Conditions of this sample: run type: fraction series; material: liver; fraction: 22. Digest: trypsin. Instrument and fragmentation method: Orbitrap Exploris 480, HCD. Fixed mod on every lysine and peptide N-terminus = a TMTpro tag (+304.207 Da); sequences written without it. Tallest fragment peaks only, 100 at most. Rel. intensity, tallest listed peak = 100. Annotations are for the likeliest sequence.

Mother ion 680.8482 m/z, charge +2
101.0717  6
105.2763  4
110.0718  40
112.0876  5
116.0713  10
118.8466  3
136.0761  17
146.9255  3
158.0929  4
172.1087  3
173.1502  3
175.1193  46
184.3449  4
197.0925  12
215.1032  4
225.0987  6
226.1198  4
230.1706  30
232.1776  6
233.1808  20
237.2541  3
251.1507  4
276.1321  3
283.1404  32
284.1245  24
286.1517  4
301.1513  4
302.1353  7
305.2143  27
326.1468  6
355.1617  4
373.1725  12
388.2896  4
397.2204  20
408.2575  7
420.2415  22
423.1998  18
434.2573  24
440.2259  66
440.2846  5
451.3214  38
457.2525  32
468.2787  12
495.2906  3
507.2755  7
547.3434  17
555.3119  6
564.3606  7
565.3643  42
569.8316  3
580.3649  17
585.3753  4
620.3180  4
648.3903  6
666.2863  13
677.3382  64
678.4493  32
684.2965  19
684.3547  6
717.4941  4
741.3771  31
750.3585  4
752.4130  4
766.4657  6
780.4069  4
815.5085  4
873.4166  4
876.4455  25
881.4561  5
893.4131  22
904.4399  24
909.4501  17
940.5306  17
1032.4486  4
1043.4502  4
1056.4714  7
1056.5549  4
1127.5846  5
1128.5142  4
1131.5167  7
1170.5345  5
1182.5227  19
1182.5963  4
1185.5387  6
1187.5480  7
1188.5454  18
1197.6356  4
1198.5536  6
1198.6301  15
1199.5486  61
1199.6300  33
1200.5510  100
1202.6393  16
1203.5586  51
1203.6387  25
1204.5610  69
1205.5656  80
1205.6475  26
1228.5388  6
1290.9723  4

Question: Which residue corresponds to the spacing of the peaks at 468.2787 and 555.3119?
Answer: The residue mass of serine (S) is 87.0320, which matches the gap of 87.0332.

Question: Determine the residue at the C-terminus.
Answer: R = arginine.

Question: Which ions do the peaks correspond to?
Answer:
| m/z | ion |
|---|---|
| 175.12 | y1 +R |
| 457.25 | y4 +PGQ |
| 620.32 | y5 +Y |
| 677.34 | y6 +G |
| 893.41 | y8 +SE |
| 468.28 | b1 +Y |
| 555.31 | b2 +S |
| 684.35 | b3 +E |
| 741.38 | b4 +G |
| 904.44 | b5 +Y |
| 158.09 | y1-NH3 |
| 286.15 | y2-NH3 |
| 440.23 | y4-NH3 |
| 440.28 | a1 |
| 876.45 | a5 |
| 283.14 | internal-PGQ |
| 101.07 | Imm-Q |
| 112.09 | Imm-R-NH3 |
| 136.08 | Imm-Y |
| 305.21 | cleaved tag |

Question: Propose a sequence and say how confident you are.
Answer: YSEGYPGQR
Match probability: 99%
Another precursor seems to contribute: DSSSVEK (2+, m/z 680.39): y1 451.32, b2 507.28, y2 580.36, y4 766.47, b5 780.41, b6 909.45, y6 940.53